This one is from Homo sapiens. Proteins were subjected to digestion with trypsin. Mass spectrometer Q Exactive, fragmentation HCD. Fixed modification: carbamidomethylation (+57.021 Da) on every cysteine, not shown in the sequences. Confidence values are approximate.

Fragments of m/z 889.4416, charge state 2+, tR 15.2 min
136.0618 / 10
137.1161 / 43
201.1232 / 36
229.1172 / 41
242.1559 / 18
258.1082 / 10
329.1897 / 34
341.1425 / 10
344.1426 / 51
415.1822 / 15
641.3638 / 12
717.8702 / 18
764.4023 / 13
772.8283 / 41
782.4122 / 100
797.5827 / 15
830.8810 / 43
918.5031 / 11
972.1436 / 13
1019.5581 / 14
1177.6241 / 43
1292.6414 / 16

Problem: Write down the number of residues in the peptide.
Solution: 17 residues in total.

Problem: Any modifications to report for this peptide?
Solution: Yes. Reportable: a heavy SILAC label on K10 and a heavy SILAC label on K17.

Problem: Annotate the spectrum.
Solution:
137.1161,y1-H2O
201.1232,a2
229.1172,b2
242.1559,y2
258.1082,int(DAA)
329.1897,y3
341.1425,int(PEN)
344.1426,b3
415.1822,b4
717.8702,y14^2
764.4023,y7-H2O
782.4122,y7
918.5031,y8
1019.5581,y9
1177.6241,y11
1292.6414,y12

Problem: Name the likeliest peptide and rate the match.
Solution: VEDAADSATK(+8)PENLSSK(+8)
How sure: confident, 99%

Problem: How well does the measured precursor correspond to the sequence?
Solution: The theoretical m/z is 889.4429, which gives an error of -1.5 ppm.